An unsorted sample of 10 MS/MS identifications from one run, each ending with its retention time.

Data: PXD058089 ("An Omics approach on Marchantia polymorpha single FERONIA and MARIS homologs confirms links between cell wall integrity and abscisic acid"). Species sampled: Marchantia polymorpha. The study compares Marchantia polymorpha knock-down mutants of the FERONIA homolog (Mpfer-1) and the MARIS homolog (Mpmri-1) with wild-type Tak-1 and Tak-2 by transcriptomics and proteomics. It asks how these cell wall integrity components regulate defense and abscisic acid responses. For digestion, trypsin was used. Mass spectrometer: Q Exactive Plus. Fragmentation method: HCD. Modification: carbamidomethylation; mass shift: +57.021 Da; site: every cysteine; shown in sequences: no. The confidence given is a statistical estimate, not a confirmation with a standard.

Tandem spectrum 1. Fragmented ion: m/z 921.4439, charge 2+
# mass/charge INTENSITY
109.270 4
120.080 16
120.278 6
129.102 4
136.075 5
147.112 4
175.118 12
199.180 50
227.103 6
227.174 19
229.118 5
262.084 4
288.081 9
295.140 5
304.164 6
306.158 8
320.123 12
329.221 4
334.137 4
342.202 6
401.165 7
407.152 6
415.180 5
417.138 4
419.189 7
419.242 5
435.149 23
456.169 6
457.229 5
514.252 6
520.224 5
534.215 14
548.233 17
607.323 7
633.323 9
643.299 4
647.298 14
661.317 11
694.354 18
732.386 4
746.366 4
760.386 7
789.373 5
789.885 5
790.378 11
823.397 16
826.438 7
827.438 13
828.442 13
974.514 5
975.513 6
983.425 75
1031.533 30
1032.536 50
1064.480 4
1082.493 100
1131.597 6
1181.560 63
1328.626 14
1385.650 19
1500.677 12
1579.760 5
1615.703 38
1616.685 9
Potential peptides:
1. IIDDGFVVCESSTIMR 99%
Fragment ions:
y9: 1082.493
y8: 983.425
y10: 1181.560
a2: 199.180
y14: 1615.703
internal DDGF: 435.149
y12: 1385.650
b2: 227.174
y6: 694.354
F immonium: 120.080
y7: 823.397
y11: 1328.626
y1: 175.118
y13: 1500.677
internal DGF: 320.123
b6: 661.317
a6: 633.323
internal DDG: 288.081
y2: 306.158
b7: 760.386
internal IDDG: 401.165
internal DGFV: 419.189
y5: 607.323
b3: 342.202
b5: 514.252
internal GFV: 304.164
y3: 419.242
internal ID: 229.118
b4: 457.229
y9-18: 1064.480
a7: 732.386
RT (min): 83.4

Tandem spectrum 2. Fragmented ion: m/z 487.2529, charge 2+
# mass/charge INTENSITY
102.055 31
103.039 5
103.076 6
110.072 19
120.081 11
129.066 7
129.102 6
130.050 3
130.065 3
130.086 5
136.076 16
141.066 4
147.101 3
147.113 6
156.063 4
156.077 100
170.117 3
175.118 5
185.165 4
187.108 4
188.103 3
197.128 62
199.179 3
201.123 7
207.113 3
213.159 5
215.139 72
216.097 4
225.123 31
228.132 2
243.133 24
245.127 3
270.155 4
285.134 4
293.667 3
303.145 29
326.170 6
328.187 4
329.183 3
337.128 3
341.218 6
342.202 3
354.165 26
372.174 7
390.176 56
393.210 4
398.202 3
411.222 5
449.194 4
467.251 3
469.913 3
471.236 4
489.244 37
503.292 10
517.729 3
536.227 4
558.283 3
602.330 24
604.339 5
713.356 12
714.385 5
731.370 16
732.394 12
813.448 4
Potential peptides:
1. ELELVSFH 99%
Fragment ions:
y1: 156.077
a2: 215.139
y3: 390.176
y4: 489.244
a1: 102.055
b2-18: 225.123
y2: 303.145
b3-18: 354.165
y5: 602.330
b2: 243.133
H immonium: 110.072
y6: 731.370
y6-18: 713.356
F immonium: 120.081
b3: 372.174
internal LV: 213.159
internal LV-28: 185.165
y4-18: 471.236
internal VS: 187.108
y2-18: 285.134
internal ELV: 342.202
b4-18: 467.251
y4^2+: 245.127
RT (min): 77.4

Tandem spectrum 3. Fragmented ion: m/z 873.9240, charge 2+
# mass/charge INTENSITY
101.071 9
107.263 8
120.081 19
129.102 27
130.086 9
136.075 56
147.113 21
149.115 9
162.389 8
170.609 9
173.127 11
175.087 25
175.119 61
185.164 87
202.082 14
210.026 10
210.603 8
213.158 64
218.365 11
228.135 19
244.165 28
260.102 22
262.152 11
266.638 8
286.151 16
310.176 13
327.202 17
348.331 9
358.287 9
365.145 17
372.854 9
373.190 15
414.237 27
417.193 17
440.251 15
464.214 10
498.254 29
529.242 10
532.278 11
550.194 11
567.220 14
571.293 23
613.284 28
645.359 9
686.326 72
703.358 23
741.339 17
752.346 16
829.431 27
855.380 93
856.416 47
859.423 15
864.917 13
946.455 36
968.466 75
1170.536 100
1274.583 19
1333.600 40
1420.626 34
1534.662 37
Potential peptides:
1. VLNSYW[+15.9949]INQDSTYK 90%
Fragment ions:
y9: 1170.536
y7: 855.380
a2: 185.164
y8: 968.466
b2: 213.158
Y immonium: 136.075
y10: 1333.600
y12: 1534.662
y11: 1420.626
y4: 498.254
y5: 613.284
b4: 414.237
y1-18: 129.102
y1: 147.113
internal LN: 228.135
b3: 327.202
y6: 741.339
internal NSY: 365.145
internal NSYW[+15.9949]: 567.220
internal NS: 202.082
precursor-18^2+: 864.917
y2: 310.176
Q immonium: 101.071
y1-17: 130.086
RT (min): 69.0

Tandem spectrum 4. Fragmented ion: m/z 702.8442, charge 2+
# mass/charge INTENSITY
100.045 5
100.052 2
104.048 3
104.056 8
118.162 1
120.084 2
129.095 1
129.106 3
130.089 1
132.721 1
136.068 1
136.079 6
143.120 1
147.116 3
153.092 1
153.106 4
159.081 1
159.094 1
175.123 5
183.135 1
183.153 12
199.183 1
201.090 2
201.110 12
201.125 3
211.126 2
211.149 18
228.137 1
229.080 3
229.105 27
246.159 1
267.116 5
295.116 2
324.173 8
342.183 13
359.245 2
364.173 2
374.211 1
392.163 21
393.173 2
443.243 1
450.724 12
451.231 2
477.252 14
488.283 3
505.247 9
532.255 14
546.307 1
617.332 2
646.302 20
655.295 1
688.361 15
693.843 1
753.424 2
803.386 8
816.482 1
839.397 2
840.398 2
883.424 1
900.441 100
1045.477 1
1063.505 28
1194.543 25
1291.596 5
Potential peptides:
1. LPMYPDAEELAR 99%
Fragment ions:
y8: 900.441
y9: 1063.505
y10: 1194.543
internal PMY: 392.163
y11^2+: 646.302
y6: 688.361
a4: 477.252
y9^2+: 532.255
b3: 342.183
y8^2+: 450.724
b4: 505.247
b3-18: 324.173
y7: 803.386
y11: 1291.596
y4: 488.283
precursor-18^2+: 693.843
internal PDAEEL: 655.295
RT (min): 76.0

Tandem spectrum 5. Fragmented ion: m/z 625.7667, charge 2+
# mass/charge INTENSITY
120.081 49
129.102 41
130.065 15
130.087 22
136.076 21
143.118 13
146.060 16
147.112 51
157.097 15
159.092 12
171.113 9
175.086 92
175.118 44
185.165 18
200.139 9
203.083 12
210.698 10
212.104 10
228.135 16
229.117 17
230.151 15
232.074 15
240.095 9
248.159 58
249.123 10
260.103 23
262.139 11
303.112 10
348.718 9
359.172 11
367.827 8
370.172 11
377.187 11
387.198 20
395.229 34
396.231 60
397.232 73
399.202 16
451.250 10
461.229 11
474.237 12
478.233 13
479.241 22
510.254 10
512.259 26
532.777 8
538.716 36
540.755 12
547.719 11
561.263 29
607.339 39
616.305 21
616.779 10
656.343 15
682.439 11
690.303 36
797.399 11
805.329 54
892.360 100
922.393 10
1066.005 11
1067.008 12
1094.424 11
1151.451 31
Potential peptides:
1. VGW[+15.9949]SDESSPDR 90%
Fragment ions:
y8: 892.360
y7: 805.329
y1: 175.118
a2: 129.102
y9-18^2+: 538.716
y6: 690.303
y10: 1151.451
y5: 561.263
y3: 387.198
b2: 157.097
y4: 474.237
W immonium: 159.092
b3: 359.172
y3-17: 370.172
y9^2+: 547.719
y9: 1094.424
RT (min): 38.0

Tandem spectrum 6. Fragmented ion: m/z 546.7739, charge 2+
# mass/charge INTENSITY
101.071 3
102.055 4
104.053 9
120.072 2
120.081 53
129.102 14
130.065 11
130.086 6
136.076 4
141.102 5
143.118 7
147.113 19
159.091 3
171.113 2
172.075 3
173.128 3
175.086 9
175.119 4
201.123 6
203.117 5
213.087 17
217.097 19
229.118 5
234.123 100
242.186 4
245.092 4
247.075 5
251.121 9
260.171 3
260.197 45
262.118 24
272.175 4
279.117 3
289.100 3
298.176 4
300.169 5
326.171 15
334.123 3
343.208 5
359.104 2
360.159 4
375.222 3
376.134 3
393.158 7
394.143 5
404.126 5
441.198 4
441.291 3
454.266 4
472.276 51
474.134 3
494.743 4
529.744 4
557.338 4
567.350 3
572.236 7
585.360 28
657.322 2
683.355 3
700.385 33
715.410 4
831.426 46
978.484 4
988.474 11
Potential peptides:
1. NFMDLPN[+0.9840]IK 99%
Fragment ions:
a2: 234.123
F immonium: 120.081
y4: 472.276
y7: 831.426
y2: 260.197
y6: 700.385
y5: 585.360
b2: 262.118
y1: 147.113
internal PN[+0.9840]: 213.087
internal DLP: 326.171
y1-18: 129.102
internal FM-28: 251.121
M immonium: 104.053
b3: 393.158
y1-17: 130.086
internal DL-28: 201.123
internal DL: 229.118
internal FMD: 394.143
internal MD: 247.075
internal MDL: 360.159
b2-17: 245.092
y4-18: 454.266
y2-18: 242.186
internal DLPN[+0.9840]: 441.198
y3: 375.222
b3-17: 376.134
internal FM: 279.117
y6-17: 683.355
RT (min): 82.2

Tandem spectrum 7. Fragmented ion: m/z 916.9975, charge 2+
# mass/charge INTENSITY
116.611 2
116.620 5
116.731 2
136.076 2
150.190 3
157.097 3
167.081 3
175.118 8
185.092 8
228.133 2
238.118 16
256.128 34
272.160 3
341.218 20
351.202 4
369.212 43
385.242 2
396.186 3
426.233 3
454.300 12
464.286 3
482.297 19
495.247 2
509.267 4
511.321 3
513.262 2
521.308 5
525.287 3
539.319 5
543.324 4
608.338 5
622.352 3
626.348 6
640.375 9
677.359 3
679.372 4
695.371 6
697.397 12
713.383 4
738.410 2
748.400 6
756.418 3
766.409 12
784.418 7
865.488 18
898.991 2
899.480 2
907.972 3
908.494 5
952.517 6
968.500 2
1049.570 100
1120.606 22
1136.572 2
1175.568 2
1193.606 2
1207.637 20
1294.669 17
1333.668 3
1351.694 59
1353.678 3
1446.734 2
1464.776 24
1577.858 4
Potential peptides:
1. PSALLGSSAPSPAGPPSALR 99%
Fragment ions:
y11: 1049.570
y15: 1351.694
b4: 369.212
b3: 256.128
y16: 1464.776
y12: 1120.606
y13: 1207.637
a4: 341.218
b5: 482.297
y9: 865.488
y14: 1294.669
b3-18: 238.118
a5: 454.300
y7: 697.397
b9-18: 766.409
y6: 640.375
y1: 175.118
b2: 185.092
b9: 784.418
b8-18: 695.371
y10: 952.517
b7: 626.348
b7-18: 608.338
b6: 539.319
b6-18: 521.308
b8: 713.383
y17: 1577.858
b4-18: 351.202
y5: 543.324
b2-18: 167.081
b5-18: 464.286
internal SAL: 272.160
y11^2+: 525.287
a6: 511.321
a9: 756.418
a2: 157.097
b11: 968.500
internal SALL: 385.242
a3: 228.133
b14: 1193.606
RT (min): 73.7

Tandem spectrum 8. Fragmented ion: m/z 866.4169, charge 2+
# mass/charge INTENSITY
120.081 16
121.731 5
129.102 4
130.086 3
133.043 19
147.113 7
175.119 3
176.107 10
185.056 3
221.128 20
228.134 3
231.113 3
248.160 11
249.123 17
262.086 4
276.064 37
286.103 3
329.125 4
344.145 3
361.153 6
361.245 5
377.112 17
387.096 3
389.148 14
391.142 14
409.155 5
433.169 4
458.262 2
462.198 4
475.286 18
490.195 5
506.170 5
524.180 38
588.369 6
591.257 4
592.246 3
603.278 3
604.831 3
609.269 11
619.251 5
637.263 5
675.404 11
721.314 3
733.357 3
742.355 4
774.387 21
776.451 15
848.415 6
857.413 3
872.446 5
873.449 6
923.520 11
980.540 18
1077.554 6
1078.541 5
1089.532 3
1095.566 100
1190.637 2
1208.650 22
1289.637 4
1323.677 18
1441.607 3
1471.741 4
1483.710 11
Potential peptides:
1. FTCDIN[+0.9840]GFTSINLTK 99%
Fragment ions:
y10: 1095.566
b4: 524.180
internal CD: 276.064
y11: 1208.650
a2: 221.128
C(cam) immonium: 133.043
y12: 1323.677
y4: 475.286
y9: 980.540
internal TCD: 377.112
b2: 249.123
F immonium: 120.081
y7: 776.451
b3-18: 391.142
internal CDI: 389.148
y8: 923.520
y2: 248.160
y6: 675.404
a5: 609.269
y13: 1483.710
y1: 147.113
y5: 588.369
y10-18: 1077.554
internal TCDI: 490.195
b5-18: 619.251
y3: 361.245
b5: 637.263
b4-18: 506.170
y10-17: 1078.541
b3: 409.155
internal TC: 262.086
y1-18: 129.102
y13^2+: 742.355
y11^2+: 604.831
b2-18: 231.113
internal IN: 228.134
precursor-18^2+: 857.413
y1-17: 130.086
y13-18^2+: 733.357
internal DIN[+0.9840]: 344.145
y11-18: 1190.637
y4-17: 458.262
RT (min): 81.9

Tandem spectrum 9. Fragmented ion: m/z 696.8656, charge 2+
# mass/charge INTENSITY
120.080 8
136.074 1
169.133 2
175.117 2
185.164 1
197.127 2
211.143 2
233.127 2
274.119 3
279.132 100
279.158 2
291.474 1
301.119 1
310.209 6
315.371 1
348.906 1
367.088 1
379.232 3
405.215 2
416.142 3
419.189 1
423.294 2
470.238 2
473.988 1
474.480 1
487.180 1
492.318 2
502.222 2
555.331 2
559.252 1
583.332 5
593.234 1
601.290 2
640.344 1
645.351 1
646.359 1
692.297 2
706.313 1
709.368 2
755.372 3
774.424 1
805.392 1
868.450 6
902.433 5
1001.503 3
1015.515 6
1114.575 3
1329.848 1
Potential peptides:
1. LPVLCIGDFVPY 99%
Fragment ions:
y2: 279.132
F immonium: 120.080
b9: 1015.515
b3: 310.209
b8: 868.450
b5: 583.332
internal LC: 274.119
b10: 1114.575
b2: 211.143
internal PVLC: 470.238
b4: 423.294
internal PV: 197.127
a5: 555.331
internal PV-28: 169.133
Y immonium: 136.074
internal PVLCIG: 640.344
internal GDFV: 419.189
RT (min): 99.4

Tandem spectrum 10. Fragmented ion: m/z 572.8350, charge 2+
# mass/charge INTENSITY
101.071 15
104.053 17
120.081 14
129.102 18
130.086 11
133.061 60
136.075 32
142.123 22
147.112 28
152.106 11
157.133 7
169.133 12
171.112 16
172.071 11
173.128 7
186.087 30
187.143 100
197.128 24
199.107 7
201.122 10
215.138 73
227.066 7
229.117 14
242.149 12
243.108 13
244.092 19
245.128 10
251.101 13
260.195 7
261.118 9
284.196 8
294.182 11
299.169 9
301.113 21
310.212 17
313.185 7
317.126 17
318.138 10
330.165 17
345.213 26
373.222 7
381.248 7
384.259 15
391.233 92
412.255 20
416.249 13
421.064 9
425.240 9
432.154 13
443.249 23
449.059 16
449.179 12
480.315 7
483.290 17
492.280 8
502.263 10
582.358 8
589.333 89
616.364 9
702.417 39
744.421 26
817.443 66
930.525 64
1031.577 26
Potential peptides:
1. LTIDIPTPFK 99%
Fragment ions:
a2: 187.143
y3: 391.233
y5: 589.333
b2: 215.138
y7: 817.443
y8: 930.525
y6: 702.417
y1: 147.112
y9: 1031.577
b2-18: 197.128
b4: 443.249
y1-18: 129.102
b3-18: 310.212
internal TID: 330.165
internal PT-28: 171.112
internal ID: 229.117
F immonium: 120.081
y2: 294.182
y1-17: 130.086
internal PF: 245.128
internal ID-28: 201.122
b4-18: 425.240
y4: 492.280
internal PT: 199.107
y3-18: 373.222
RT (min): 86.9